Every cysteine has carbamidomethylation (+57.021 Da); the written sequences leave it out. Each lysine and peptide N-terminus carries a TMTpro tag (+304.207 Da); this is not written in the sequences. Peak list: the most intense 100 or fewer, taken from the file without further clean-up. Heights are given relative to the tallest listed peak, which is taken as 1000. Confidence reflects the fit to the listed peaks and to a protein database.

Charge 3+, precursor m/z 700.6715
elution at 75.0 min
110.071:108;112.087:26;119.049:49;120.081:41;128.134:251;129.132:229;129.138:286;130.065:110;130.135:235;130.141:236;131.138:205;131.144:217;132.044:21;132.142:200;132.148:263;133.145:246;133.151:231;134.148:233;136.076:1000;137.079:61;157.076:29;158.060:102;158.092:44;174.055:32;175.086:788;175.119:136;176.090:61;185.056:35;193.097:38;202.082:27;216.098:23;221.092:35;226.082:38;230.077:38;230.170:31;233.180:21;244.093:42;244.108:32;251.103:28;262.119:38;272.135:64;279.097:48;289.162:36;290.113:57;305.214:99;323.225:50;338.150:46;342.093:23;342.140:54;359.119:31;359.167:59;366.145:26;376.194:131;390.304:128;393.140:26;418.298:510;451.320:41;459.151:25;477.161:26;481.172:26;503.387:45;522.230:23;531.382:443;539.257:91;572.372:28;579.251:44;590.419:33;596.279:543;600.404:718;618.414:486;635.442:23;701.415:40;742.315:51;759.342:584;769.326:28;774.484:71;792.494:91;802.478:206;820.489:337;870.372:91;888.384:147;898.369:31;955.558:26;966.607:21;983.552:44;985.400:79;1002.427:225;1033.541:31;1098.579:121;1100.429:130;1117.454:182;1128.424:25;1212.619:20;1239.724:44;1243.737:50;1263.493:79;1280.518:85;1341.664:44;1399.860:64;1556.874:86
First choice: LISW(+15.99)YDNEYGYSNR
How sure: very likely
Chemical formula: C89[13C]7H135N21[15N]2O30
Calculated monoisotopic mass: 2098.9921 Da
Precursor mass error: +0.3 ppm
Matched intensity: 83%
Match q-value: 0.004
Precursor neutral mass: 2098.993 Da
Order not fixed by the main ion series: none
Ion assignments:
Imm-R-17	112.087
reporter ion	128.134
reporter ion	129.132
reporter ion	129.138
reporter ion	130.135
reporter ion	130.141
reporter ion	131.138
reporter ion	131.144
reporter ion	132.142
reporter ion	132.148
reporter ion	133.145
reporter ion	133.151
reporter ion	134.148
Imm-Y	136.076
Imm-Y isotope	137.079
y1-17	158.092
y1	175.119
int YG-28	193.097
int SN	202.082
int NE-28	216.098
int YG	221.092
int NE-18	226.082
int DN	230.077
int NE	244.093
int YS	251.103
int SW(+15.99)-28	262.119
y2-17	272.135
int YD	279.097
y2	289.162
int SW(+15.99)	290.113
whole tag	305.214
int W(+15.99)Y-28	338.150
int DNE	359.119
y3-17	359.167
int W(+15.99)Y	366.145
y3	376.194
a1	390.304
int YDN	393.140
b1	418.298
int W(+15.99)YD	481.172
a2	503.387
y4-17	522.230
b2	531.382
y4	539.257
y5-17	579.251
a3	590.419
y5	596.279
b3-18	600.404
b3	618.414
y6-17	742.315
y6	759.342
a4	792.494
b4-18	802.478
b4	820.489
y7-18	870.372
y7	888.384
a5	955.558
b5	983.552
y8-17	985.400
y8	1002.427
b6	1098.579
y9-17	1100.429
y9	1117.454
b7	1212.619
y10-17	1263.493
y10	1280.518
b8	1341.664

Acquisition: Material from Rattus norvegicus was analysed. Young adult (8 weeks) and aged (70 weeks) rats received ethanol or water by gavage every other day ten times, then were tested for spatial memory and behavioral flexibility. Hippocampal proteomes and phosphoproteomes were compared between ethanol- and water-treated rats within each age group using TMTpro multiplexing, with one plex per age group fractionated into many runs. Sample details: material: hippocampus; time: aged (70 weeks old at start); tmt mix: ethanol gavage and water gavage rats; fraction: 6. Digestion of the proteins employed trypsin. Source instrument: Q Exactive HF.